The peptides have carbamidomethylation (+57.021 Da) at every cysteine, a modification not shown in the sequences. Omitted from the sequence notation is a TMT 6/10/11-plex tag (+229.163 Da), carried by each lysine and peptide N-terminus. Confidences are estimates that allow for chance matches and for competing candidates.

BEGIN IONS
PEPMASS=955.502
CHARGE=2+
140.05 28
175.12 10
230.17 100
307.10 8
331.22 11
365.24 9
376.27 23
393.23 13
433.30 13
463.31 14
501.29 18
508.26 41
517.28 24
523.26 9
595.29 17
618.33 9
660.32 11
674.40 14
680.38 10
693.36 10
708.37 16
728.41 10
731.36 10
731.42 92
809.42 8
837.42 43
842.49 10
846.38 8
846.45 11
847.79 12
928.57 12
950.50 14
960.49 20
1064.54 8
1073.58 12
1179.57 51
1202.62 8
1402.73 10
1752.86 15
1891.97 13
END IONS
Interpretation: YDSLEINDGPNSK, 0.99
Chemical formula: C77[13C]8H134N18[15N]2O29; Matched intensity: 70%; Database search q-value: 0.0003; Source protein: CUB domain-containing protein (NEMVEDRAFT_v1g35615, A7RKX7); Protein's organism: Nematostella vectensis; Order not fixed by the main ion series: P10-N11
Ion assignments: 376.27: y_1 +K, 463.31: y_2 +S, 674.40: y_4 +PN, 731.42: y_5 +G, 846.45: y_6 +D, 960.49: y_7 +N, 1073.58: y_8 +I, 1202.62: y_9 +E, 1402.73: y_11 +SL, 393.23: b_1 +Y, 508.26: b_2 +D, 595.29: b_3 +S, 708.37: b_4 +L, 837.42: b_5 +E, 950.50: b_6 +I, 1064.54: b_7 +N, 1179.57: b_8 +D, 693.36: y_11-NH3++, 365.24: a_1, 680.38: a_4, 809.42: a_5, 230.17: cleaved tag

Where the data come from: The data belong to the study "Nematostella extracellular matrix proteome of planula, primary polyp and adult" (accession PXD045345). Origin (species): Nematostella vectensis. Experimental condition: material: decellularized mesoglea (extracellular matrix). Digestion protease: trypsin. MS used: Q Exactive.